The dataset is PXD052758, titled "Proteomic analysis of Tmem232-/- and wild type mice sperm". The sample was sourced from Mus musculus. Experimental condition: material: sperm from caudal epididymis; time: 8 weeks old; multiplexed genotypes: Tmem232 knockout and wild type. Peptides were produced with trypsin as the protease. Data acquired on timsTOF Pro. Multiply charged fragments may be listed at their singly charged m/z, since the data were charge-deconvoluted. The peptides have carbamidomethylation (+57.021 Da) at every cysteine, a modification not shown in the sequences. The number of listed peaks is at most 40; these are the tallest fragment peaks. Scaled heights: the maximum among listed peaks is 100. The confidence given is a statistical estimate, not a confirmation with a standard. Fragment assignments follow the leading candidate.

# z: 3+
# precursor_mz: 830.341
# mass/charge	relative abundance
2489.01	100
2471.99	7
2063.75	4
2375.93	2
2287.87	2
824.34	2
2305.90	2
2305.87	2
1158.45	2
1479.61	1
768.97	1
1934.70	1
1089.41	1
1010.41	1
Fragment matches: 1010.41: y9 | 1934.70: y16 | 2063.75: y17 | 768.97: y19+++ | 2375.93: y20 | 1479.61: b12 | 2287.87: y19-NH3 | 824.34: prec-H2O+++ | 2489.01: prec
Suggested sequence: IAQLEEELEEEQGNMEAMSDR with a calcium ion in place of two protons (+37.947 Da) (unlocalised), 40%
Precursor neutral mass: 2488.001 Da